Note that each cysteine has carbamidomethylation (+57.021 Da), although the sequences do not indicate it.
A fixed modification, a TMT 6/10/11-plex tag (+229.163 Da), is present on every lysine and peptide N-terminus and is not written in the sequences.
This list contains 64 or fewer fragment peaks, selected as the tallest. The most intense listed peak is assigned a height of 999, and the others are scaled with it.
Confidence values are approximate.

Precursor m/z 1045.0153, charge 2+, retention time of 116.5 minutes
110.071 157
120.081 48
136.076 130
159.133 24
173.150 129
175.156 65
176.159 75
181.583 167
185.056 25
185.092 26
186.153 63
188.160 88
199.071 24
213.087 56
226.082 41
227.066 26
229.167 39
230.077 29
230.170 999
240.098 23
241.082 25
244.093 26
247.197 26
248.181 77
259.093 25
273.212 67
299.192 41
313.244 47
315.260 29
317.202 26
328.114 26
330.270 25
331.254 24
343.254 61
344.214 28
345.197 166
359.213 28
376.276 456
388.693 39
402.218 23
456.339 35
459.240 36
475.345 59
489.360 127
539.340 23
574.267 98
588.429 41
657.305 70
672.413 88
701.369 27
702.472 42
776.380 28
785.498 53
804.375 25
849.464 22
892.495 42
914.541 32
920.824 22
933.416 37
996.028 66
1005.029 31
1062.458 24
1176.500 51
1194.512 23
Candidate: DGGDT(+79.97)FEENINVLK
Est. probability: 99%
Molecular formula: C82[13C]8H144N19[15N]2O33P | Calculated monoisotopic mass: 2088.0182 Da | Error: -1.0 ppm | Explained intensity: 51% | Cleavages seen: 8 of 13 | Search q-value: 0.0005 | Organism: Plasmodium falciparum | Order taken from the database: T5-I10
Annotated peaks: 230.17 -> intact tag | 376.28 -> y1 | 345.20 -> b1 | 489.36 -> y2 | 574.27 -> b4 | 657.31 -> b5-H3PO4 | 996.03 -> p-H3PO4++ | 1176.50 -> b9-H3PO4 | 120.08 -> immonium F | 702.47 -> y4 | 588.43 -> y3 | 933.42 -> b7-H3PO4 | 459.24 -> b3 | 230.08 -> internal GGD | 317.20 -> a1 | 804.38 -> b6-H3PO4 | 1062.46 -> b8-H3PO4 | 402.22 -> b2

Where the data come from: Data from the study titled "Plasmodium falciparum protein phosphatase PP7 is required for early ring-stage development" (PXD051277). The sample material stems from Plasmodium falciparum 3D7. Sample details: strain: 3D7 DiCre PP7-HA:loxP; material: schizonts (saponin-lysed parasite pellet); medium: RPMI 1640 with Albumax II in human erythrocytes; extract: SMOAC phosphopeptide enrichment, basic reversed-phase fractionation; tmt channels: vehicle (DMSO) vs rapamycin-induced PP7 disruption, 5 each; fraction: fraction 4. Protease for the digest: trypsin. Fragmentation was carried out by HCD, with Orbitrap Eclipse as the instrument.